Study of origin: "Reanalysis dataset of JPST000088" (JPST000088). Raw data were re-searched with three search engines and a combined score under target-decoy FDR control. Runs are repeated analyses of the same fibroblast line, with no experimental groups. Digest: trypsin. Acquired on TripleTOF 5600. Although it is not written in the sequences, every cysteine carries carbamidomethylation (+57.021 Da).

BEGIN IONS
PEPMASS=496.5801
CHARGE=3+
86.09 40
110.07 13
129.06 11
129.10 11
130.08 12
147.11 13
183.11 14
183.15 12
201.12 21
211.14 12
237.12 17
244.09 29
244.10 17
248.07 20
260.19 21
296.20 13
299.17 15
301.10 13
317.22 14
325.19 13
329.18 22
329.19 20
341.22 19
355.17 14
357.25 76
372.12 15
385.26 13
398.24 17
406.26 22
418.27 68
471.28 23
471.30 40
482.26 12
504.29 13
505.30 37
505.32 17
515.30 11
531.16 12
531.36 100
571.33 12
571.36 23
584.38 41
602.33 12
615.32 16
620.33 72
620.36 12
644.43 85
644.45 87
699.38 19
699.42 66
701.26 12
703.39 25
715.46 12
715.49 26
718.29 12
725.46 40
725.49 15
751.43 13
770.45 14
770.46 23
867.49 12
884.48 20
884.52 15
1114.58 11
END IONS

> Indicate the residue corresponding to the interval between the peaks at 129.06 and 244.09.
The residue matching the gap of 115.03 is aspartate (D), residue mass 115.03.

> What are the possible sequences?
  AGDISCNADINPLK - 0.99

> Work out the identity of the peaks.
imm(L/I) (86.09), b2 (129.06), y1 (147.11), b3 (244.09), y2 (260.19), y3 (357.25), y4 (471.30), y5 (584.38), b7-NH3 (701.26), b7 (718.29), y7 (770.45), y8 (884.48)

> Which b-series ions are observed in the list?
b2, b3 and b7.

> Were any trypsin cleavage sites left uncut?
No, none.